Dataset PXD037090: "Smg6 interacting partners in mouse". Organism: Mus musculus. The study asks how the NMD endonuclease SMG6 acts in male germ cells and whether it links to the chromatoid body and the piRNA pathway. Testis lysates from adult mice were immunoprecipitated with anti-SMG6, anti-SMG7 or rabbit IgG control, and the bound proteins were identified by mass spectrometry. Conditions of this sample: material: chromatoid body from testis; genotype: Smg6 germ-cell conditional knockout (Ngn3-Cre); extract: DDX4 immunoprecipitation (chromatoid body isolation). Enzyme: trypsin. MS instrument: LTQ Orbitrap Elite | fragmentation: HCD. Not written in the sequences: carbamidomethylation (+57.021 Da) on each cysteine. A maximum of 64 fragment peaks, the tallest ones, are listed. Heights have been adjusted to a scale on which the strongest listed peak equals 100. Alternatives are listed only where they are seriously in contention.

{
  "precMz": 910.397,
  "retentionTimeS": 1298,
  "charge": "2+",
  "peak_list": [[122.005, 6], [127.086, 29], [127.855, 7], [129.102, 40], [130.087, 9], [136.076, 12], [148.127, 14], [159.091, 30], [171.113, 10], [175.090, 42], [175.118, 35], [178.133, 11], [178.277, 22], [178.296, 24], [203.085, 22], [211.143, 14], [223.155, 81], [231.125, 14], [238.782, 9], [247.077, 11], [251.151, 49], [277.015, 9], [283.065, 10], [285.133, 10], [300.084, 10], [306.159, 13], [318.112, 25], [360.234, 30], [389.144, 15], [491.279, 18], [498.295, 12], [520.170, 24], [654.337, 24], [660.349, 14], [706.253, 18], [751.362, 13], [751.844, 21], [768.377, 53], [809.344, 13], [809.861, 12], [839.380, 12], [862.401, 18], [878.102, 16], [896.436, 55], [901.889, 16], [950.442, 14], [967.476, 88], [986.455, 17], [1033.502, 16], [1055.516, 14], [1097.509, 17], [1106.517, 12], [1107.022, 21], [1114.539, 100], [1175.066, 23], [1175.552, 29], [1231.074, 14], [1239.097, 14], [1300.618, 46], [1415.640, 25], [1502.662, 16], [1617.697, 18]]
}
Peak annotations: [(1114.539, "y9"), (967.476, "y8"), (896.436, "y7"), (768.377, "y6"), (1300.618, "y10"), (175.090, "a2"), (129.102, "y1-H2O"), (360.234, "y3"), (159.091, "W immonium"), (1415.640, "y11"), (318.112, "b3"), (654.337, "y5"), (520.170, "b5"), (203.085, "b2"), (751.844, "y12++"), (706.253, "b6"), (1617.697, "y13"), (491.279, "y4"), (1097.509, "y9-NH3"), (1502.662, "y12"), (901.889, "prec-NH3++"), (389.144, "internal SDW"), (950.442, "y8-NH3"), (809.344, "y13++"), (751.362, "y6-NH3"), (136.076, "Y immonium"), (130.087, "y1-NH3")]
Peptide candidates:
* AMDSDWFAQNYMGRK | 0.99
Explained intensity: 56% | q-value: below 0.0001 | Protein match: Trifunctional enzyme subunit beta, mitochondrial (Hadhb, Q99JY0) | Organism: Mus musculus | Order taken from the database: A1-M2, G13-K15